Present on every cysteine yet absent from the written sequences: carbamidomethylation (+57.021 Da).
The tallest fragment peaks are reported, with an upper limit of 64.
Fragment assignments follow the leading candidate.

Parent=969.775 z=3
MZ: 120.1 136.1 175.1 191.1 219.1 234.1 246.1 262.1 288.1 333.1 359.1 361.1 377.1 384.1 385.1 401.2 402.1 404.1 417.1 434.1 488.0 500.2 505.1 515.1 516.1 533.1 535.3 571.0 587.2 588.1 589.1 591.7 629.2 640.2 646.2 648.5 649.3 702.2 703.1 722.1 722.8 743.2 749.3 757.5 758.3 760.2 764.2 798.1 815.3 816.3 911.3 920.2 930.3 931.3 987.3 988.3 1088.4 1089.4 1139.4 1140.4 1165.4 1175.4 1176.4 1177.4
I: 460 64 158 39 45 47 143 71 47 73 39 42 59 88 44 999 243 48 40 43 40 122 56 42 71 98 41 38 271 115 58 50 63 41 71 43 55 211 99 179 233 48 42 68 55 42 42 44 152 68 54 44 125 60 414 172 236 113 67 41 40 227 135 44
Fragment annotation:
mz,ion
120.1,immonium F
136.1,immonium Y
175.1,y(1)
246.1,b(2)
359.1,b(3)-H2O
377.1,b(3)
384.1,y(3)-NH3
401.2,y(3)
402.1,y(3) 13C
434.1,b(4)
500.2,y(4)
505.1,a(5)
515.1,b(5)-H2O
516.1,b(5)-NH3
533.1,b(5)
587.2,y(5)
588.1,y(5) 13C
629.2,b(6)-NH3
646.2,b(6)
702.2,y(6)
703.1,y(6) 13C
722.1,b(12)^2
743.2,b(7)-NH3
760.2,b(7)
815.3,y(7)
816.3,y(7) 13C
920.2,b(8)
930.3,y(8)
931.3,y(8) 13C
987.3,y(9)
988.3,y(9) 13C
1088.4,y(10)
1089.4,y(10) 13C
1165.4,b(10)-NH3
1175.4,y(11)
1176.4,y(11) 13C
Match: MNMGVLNCYVNFAAFSTGDLDSVPER
Match probability: 99%
Modifications: only the fixed ones | Chemical formula: C125H191N33O41S3 | Calculated mass: 2906.3037 Da | Matched intensity: 78% | From protein: FI01414p (Mtr3, Q9VW53) | Location: 91-116 | Taxon: Drosophila melanogaster | Measured neutral mass: 2906.303 Da | Order not fixed by the main ion series: M1-N2, Y9-F12, A13-F15, P24-E25

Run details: The study covers Drosophila melanogaster and Homo sapiens. Sample conditions: strain: S2. Cleaved with trypsin. For these measurements the instrument was Orbitrap Fusion. Fragment masses are of low resolution, good to about 0.5 m/z.